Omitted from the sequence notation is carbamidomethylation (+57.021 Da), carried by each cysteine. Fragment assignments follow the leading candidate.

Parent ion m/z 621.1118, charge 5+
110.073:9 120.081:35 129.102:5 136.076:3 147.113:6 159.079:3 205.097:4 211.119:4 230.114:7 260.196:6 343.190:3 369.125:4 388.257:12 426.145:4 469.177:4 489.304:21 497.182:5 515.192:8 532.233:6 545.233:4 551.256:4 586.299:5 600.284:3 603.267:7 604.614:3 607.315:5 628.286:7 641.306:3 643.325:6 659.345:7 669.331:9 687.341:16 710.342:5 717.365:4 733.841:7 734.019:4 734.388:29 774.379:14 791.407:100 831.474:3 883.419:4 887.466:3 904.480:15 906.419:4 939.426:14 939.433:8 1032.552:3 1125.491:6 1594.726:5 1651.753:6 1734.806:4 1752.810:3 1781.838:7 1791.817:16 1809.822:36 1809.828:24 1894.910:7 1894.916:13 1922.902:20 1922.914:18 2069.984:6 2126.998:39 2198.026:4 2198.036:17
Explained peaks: 147.113 -> y1; 260.196 -> y2; 388.257 -> y4; 489.304 -> y5; 734.388 -> y7; 791.407 -> y8; 1032.552 -> y11; 586.299 -> b6; 687.341 -> b7; 939.426 -> b9; 1125.491 -> b11; 641.306 -> b12++; 733.841 -> b14++; 1594.726 -> b15; 1651.753 -> b16; 551.256 -> b16+++; 1752.810 -> b17; 1809.822 -> b18; 1922.902 -> b19; 2069.984 -> b20; 2126.998 -> b21; 2198.036 -> b22; 129.102 -> y1-H2O; 717.365 -> y7-NH3; 774.379 -> y8-NH3; 887.466 -> y9-NH3; 211.119 -> b2-NH3; 669.331 -> b7-H2O; 1734.806 -> b17-H2O; 1791.817 -> b18-H2O; 659.345 -> a7; 1781.838 -> a18; 1894.910 -> a19; 205.097 -> int. FG; 230.114 -> int. TAG; 110.073 -> imm H; 120.081 -> imm F
Best candidate: ARETAGTHDADRGQQGTGLFGALGNMTGAIK
Confidence in the match: confident
Runners-up: n/a
Elemental formula: C128H209N43O45S
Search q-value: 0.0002
Neutral mass: 3100.523 Da
Order taken from the database: A1-G6, H8-D9, A10-D11, G13-Q14, N25-M26, G28-A29

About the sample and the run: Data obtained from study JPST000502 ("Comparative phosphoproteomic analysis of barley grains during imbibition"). The sample: organism: Hordeum vulgare; strain: Golden Promise; material: embryo; extract: phosphopeptide enrichment (HAMMOC, titania). Protein digestion was performed with trypsin. Instrument: TripleTOF 5600.